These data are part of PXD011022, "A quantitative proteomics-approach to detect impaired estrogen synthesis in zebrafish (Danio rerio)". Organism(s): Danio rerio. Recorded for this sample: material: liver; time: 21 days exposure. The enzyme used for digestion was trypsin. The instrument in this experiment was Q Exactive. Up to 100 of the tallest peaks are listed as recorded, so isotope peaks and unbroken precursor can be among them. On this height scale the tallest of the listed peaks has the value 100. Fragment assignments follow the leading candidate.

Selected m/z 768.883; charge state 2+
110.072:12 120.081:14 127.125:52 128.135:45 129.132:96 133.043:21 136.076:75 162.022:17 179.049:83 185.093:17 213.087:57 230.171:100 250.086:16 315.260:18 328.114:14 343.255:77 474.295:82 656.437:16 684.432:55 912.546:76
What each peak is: 127.125: tag reporter; 128.135: tag reporter; 129.132: tag reporter; 133.043: immonium C(cam); 136.076: immonium Y; 179.049: y(1); 185.093: internal DP-CO; 213.087: internal DP; 230.171: cleaved tag; 250.086: y(2); 315.260: a(1); 328.114: internal DPD; 343.255: b(1); 474.295: b(2); 656.437: a(4); 684.432: b(4); 912.546: b(6)
ID: [TMT6plex]-LMPILDPDYAC[Carbamidomethyl] - 99%
Elemental formula: C66[13C]4H110N13[15N]O20S2; Intensity explained: 95%; Bond coverage: 6 of 10; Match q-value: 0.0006; Taxon: Danio rerio; Cleavage: one end was not made by the enzyme; Residues whose order the peaks leave open: P3-I4, L5-D6, P7-Y9